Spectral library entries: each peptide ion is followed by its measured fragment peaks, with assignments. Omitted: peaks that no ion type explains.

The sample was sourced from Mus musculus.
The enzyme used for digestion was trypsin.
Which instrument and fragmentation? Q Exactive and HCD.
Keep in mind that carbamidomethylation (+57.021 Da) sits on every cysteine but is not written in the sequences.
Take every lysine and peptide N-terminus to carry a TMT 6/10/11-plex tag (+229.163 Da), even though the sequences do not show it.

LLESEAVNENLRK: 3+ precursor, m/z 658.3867
102.055   5 "imm(E)"
199.072   4 "int(ES-18)"
217.082   2 "int(ES)"
226.082   3 "int(NE-18)"
230.170   100 "intact tag"
243.134   3 "int(LE)"
244.093   4 "int(NE)"
288.119   3 "int(SEA)"
315.259   19 "a1"
343.254   30 "b1"
371.742   4 "y4-17^2"
376.276   29 "y1"
380.255   16 "y4^2"
428.342   4 "a2"
456.339   13 "b2"
493.286   3 "y6-17^2"
515.352   7 "y2-17"
557.387   3 "a3"
585.382   15 "b3"
586.851   13 "y8^2"
628.436   5 "y3-17"
652.382   3 "p-18^3"
654.400   4 "b4-18"
672.413   6 "b4"
694.889   10 "y10^2"
742.478   6 "y4-17"
750.403   2 "y11-18^2"
759.409   6 "y11^2"
773.462   4 "a5"
801.455   22 "b5"
815.950   12 "y12^2"
816.453   14 "y12^2 M+1"
872.492   27 "b6"
971.563   7 "b7"
985.564   5 "y6-17"
1002.590   6 "y6"
1085.614   3 "b8"
1101.657   3 "y7"
1102.658   3 "y7 M+1"
1172.690   3 "y8"
1388.774   4 "y10"
P(correct): 99%

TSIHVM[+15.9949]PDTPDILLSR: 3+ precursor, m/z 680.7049
110.072   100 "imm(H)"
158.092   3 "y1-17"
175.119   21 "y1"
183.113   3 "int(SI-18)"
201.123   3 "int(SI)"
213.087   18 "int(PD)"
230.170   66 "intact tag"
326.171   7 "int(PDI)"
331.218   6 "b1"
334.700   59 "b4^2"
384.235   14 "b5^2"
400.239   7 "b2-18"
418.249   26 "b2"
488.319   3 "y4"
503.338   14 "a3"
513.323   3 "b3-18"
531.335   64 "b3"
601.404   21 "y5"
640.403   4 "a4"
668.393   24 "b4"
813.481   9 "y7"
914.529   14 "y8"
1126.615   11 "y10"
P(correct): 99%

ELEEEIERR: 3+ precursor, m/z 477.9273
102.055   59 "imm(E)"
112.087   23 "imm(R-17)"
158.093   12 "y1-17"
166.114   59 "y2^2"
175.119   100 "y1"
230.170   60 "intact tag"
287.177   23 "y4^2"
314.193   12 "y2-17"
331.219   26 "y2"
342.694   10 "y5-18^2"
351.699   14 "y5^2"
359.213   59 "b1"
416.220   11 "y6^2"
443.236   21 "y3-17"
444.302   9 "a2"
472.297   40 "b2"
537.284   11 "y8^2"
556.322   12 "y4-17"
573.346   9 "y4"
601.340   49 "b3"
702.386   10 "y5"
730.382   19 "b4"
859.426   18 "b5"
P(correct): 99%

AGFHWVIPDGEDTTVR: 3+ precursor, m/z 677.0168
102.055   3 "imm(E)"
110.072   60 "imm(H)"
120.081   14 "imm(F)"
158.092   4 "y1-17"
159.092   100 "imm(W)"
175.119   18 "y1"
185.092   4 "int(PD-28)"
213.087   3 "int(PD)"
230.170   22 "intact tag"
274.187   6 "y2"
301.207   2 "b1"
321.681   41 "b4^2"
358.228   10 "b2"
414.721   35 "b5^2"
464.255   11 "b6^2"
476.282   12 "y4"
477.304   15 "a3"
505.297   45 "b3"
591.308   5 "y5"
614.361   17 "a4"
642.355   61 "b4"
777.373   13 "y7"
892.402   5 "y8"
989.452   15 "y9"
P(correct): 99%

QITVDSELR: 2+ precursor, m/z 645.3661
102.055   5 "imm(E)"
112.087   8 "imm(R-17)"
157.108   4 "y1-18"
158.092   17 "y1-17"
175.119   62 "y1"
199.071   3 "int(SE-18)"
217.082   7 "int(SE)"
230.170   95 "intact tag"
271.177   16 "y2-17"
288.203   100 "y2"
330.234   22 "a1"
358.229   53 "b1"
443.318   9 "a2"
471.314   23 "b2"
504.278   63 "y4"
554.352   5 "b3-18"
572.361   21 "b3"
653.420   5 "b4-18"
671.429   10 "b4"
786.457   33 "b5"
819.419   9 "y7"
855.477   5 "b6-18"
873.488   9 "b6"
932.506   11 "y8"
974.537   5 "a7"
984.515   4 "b7-18"
1002.532   15 "b7"
P(correct): 99%

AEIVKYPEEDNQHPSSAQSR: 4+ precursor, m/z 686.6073
101.072   6 "imm(Q)"
110.072   79 "imm(H)"
136.076   4 "imm(Y)"
158.092   5 "y1-17"
175.119   13 "y1"
227.103   5 "int(PE)"
230.170   31 "intact tag"
235.119   7 "int(HP)"
273.212   5 "a1"
301.208   8 "b1"
366.686   5 "y7^2"
402.255   3 "a2"
426.210   4 "y8-18^2"
430.250   17 "b2"
461.247   4 "y4"
471.172   5 "int(PEED)"
471.222   3 "int(PSSAQ)"
500.334   42 "b5^2"
515.341   3 "a3"
543.335   15 "b3"
548.279   11 "y5"
581.865   36 "b6^2"
585.214   3 "int(PEEDN)"
635.311   19 "y6"
642.403   9 "b4"
694.914   11 "b8^2"
695.415   12 "b8^2 M+1"
713.274   3 "int(PEEDNQ)"
714.352   7 "y7-18"
715.343   5 "y7-17"
732.363   100 "y7"
759.436   8 "b9^2"
816.948   21 "b10^2"
869.425   9 "y8"
873.970   19 "b11^2"
929.491   3 "b12-17^2"
938.001   10 "b12^2"
999.661   4 "b5"
P(correct): 99%